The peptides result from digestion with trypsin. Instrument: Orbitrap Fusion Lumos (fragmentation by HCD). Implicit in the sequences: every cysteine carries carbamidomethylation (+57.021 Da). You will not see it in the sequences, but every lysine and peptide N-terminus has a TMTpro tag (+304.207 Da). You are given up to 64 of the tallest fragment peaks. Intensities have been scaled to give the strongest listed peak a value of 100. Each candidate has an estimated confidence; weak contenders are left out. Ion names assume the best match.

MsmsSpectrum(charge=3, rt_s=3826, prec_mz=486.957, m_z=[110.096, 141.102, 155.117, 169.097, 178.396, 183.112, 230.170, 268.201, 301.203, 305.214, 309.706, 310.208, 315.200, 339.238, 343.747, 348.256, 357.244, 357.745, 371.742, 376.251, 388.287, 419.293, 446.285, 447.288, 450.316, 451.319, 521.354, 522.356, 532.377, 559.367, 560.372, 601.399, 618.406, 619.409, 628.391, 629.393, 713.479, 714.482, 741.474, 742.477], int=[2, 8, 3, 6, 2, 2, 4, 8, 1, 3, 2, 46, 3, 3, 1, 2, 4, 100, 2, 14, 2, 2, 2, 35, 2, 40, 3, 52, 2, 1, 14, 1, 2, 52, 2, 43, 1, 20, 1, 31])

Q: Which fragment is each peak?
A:
y_1 451.319
y_2 522.356
y_3 619.409
y_3++ 310.208
b_1 376.251
b_2 447.288
b_3 560.372
y_3-H2O 601.399
y_4-H2O 714.482
b_4-H3PO4 629.393
b_5-H3PO4 742.477
a_1 348.256
a_2 419.293
a_3 532.377
internal PA-CO 141.102
internal PA 169.097
cleaved tag 305.214

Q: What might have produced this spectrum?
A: AALS(ph)LPAK (0.99)